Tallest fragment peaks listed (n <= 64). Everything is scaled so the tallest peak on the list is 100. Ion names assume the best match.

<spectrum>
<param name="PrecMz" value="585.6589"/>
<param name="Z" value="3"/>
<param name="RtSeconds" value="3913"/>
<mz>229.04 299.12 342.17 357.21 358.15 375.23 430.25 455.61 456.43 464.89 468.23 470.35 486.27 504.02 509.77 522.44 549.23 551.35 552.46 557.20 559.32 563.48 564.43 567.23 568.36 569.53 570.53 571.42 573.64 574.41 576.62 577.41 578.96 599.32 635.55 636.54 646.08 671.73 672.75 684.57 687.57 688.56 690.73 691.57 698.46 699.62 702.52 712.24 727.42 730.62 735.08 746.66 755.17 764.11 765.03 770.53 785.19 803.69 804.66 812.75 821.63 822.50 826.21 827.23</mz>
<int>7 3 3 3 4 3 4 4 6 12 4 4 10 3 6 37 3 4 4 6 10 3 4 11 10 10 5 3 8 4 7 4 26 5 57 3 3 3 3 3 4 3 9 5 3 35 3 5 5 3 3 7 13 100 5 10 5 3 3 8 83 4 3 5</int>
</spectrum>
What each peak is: y4 430.25; y5 559.32; y6 687.57; y8 2+ 464.89; y9 2+ 522.44; y10 2+ 578.96; y11 2+ 635.55; y12 2+ 699.62; y13 2+ 764.11; y14 2+ 821.63; b2 229.04; b3 358.15; b4 486.27; b5 599.32; y13-H2O 2+ 755.17
Best match: IDEQIIDQLKEAALR 0.99
Mods: none; Elemental formula: C76H131N21O26; Theoretical neutral mass: 1753.9574 Da; Explained intensity: 64%; Bond coverage: 10 of 14; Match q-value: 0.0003; Order taken from the database: Q8-L9, A12-R15

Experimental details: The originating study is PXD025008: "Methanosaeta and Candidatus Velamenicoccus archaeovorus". Sample conditions: run type: fraction series; organism: Methanosaeta and Candidatus Velamenicoccus archaeovorus (enrichment culture); material: cells; medium: methanogenic medium with limonene as carbon source; fraction: gel slice 10. The peptides result from digestion with trypsin. Acquired on LTQ Orbitrap Velos with CID. MS2 resolution: low (0.5 m/z tolerance).